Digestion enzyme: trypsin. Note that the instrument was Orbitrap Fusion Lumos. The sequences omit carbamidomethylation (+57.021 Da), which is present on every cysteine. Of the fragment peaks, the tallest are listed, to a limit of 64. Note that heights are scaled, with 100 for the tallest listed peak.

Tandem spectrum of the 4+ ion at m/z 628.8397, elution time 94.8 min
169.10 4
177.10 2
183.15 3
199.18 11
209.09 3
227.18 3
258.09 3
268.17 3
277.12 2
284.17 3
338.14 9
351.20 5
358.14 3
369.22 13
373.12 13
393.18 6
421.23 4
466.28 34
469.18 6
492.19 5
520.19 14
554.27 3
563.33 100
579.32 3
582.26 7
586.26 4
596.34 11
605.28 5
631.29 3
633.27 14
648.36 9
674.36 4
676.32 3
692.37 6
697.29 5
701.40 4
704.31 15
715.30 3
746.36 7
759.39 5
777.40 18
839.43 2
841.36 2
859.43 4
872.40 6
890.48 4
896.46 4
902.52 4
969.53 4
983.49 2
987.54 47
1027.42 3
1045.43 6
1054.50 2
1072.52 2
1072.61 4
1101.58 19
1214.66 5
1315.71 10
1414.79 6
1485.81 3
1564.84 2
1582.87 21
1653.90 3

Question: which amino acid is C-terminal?
That is lysine (K).

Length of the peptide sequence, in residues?
23 residues.

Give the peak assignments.
987.54 = y9+, 1582.87 = y15+, 1101.58 = y10+, 777.40 = y7+, 704.31 = int PCDFIA, 520.19 = int PCDF, 633.27 = int PCDFI, 373.12 = int PCD, 199.18 = a2+, 596.34 = int PAVTLN, 1315.71 = y12+, 648.36 = y6+, 746.36 = b6+, 1414.79 = y13+, 759.39 = y7-H2O+, 1214.66 = y11+, 890.48 = y8+, 421.23 = y3+, 969.53 = y9-H2O+, 859.43 = b7+, 227.18 = b2+, 268.17 = int PAV, 1653.90 = y16+, 1485.81 = y14+, 284.17 = y2+

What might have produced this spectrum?
#1 LIPCDFIAPAVTLNPIEGGIHHK	0.99
Likely co-fragmented peptide: EPEMIDWSGFEPPPPR [z=3] - 369.22 = y3+, 466.28 = y4+, 563.33 = y5+, 692.37 = y6+, 715.30 = b6+, 896.46 = y8+, 983.49 = y9+, 1045.43 = b9+